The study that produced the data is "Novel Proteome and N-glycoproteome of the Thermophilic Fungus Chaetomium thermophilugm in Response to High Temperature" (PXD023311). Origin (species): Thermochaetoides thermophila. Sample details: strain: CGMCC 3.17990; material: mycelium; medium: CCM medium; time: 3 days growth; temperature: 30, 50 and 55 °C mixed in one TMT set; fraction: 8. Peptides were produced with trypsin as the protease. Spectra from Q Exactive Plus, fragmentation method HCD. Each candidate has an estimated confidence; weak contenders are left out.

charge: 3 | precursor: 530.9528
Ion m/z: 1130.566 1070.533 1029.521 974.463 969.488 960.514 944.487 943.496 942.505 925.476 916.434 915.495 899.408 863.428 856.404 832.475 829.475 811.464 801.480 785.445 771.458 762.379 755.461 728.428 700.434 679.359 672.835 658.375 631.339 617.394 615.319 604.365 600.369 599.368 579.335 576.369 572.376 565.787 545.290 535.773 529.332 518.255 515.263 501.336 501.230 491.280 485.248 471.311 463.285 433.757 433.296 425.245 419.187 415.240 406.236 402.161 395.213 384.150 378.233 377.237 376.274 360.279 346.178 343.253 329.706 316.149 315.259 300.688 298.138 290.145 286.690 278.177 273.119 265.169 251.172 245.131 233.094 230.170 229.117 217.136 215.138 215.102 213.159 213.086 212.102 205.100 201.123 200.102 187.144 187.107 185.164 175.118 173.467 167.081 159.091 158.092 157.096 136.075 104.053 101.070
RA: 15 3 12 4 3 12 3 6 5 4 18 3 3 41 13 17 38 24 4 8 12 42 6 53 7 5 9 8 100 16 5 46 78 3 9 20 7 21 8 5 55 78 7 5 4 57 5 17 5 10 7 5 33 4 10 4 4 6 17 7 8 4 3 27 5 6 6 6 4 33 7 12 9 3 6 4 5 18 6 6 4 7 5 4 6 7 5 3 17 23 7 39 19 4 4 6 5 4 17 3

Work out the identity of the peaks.
y1 +R 175.12
y2 +D 290.15
y3 +E 419.19
y4 +V 518.26
y5 +L 631.34
y6 +M 762.38
y7 +T 863.43
b1 +[+229.1629]-L 343.25
b2 +W 529.33
b3 +A 600.37
b4 +Q 728.43
b5 +T 829.48
b6 +M 960.51
y1-NH3 158.09
y2-NH3 273.12
y3-NH3 402.16
y4-NH3 501.23
y8-NH3 974.46
b5-H2O 811.46
b6-H2O 942.51
b6-NH3 943.50
a1 315.26
a2 501.34
a3 572.38
a4 700.43
a5 801.48
int(LV-CO) 185.16
int(AQ) 200.10
int(VE-CO) 201.12
int(TM-CO) 205.10
int(LV) 213.16
int(ML-CO) 217.14
int(VE) 229.12
int(TM) 233.09
int(ML) 245.13
int(TML) 346.18
Imm-Q 101.07
Imm-M 104.05
Imm-W 159.09
whole tag 230.17

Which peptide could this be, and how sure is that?
[+229.1629]-LWAQTMLVEDR
Estimated confidence: very high